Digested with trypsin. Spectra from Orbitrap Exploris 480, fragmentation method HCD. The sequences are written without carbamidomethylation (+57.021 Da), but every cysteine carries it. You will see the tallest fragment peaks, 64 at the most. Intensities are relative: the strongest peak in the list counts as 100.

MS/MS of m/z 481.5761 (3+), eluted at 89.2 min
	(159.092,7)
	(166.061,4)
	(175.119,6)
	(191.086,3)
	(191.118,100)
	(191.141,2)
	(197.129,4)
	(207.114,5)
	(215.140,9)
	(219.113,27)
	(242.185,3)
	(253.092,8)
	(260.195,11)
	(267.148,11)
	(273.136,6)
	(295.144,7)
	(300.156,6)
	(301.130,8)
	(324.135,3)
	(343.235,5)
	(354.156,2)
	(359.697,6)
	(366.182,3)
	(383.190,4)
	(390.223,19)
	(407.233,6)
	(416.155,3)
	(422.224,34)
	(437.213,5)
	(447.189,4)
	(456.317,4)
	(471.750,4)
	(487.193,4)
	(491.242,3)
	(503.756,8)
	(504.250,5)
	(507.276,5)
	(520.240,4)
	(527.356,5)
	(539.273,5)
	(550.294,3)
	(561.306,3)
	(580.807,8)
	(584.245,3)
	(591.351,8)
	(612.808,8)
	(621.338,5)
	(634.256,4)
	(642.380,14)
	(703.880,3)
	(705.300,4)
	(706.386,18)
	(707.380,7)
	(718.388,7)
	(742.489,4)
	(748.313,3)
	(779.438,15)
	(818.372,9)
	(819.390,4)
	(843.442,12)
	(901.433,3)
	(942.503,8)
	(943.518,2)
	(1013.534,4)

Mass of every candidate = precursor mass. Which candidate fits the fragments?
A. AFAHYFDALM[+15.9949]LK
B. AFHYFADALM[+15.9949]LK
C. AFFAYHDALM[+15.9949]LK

Choose C, AFFAYHDALM[+15.9949]LK. Count the b and y ions that match: 6 for A, 6 for B and 12 for C.

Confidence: firm
Peak assignments: a2 191.118 | b2 219.113 | y2-H2O 242.185 | internal HD 253.092 | y2 260.195 | internal FF-CO 267.148 | internal YH-CO 273.136 | internal FF 295.144 | internal DAL 300.156 | internal YH 301.130 | y3-CH4SO 343.235 | b3 366.182 | y7-CH4SO++ 390.223 | y3 407.233 | internal YHD 416.155 | y7++ 422.224 | b4 437.213 | internal DALM[+15.9949] 447.189 | y4-CH4SO 456.317 | internal AYHD 487.193 | y8++ 503.756 | y9-CH4SO++ 507.276 | y5-CH4SO 527.356 | y9++ 539.273 | y10-CH4SO++ 580.807 | y5 591.351 | y10++ 612.808 | y6-CH4SO 642.380 | y6 706.386 | y7-CH4SO 779.438 | y7 843.442 | y8-CH4SO 942.503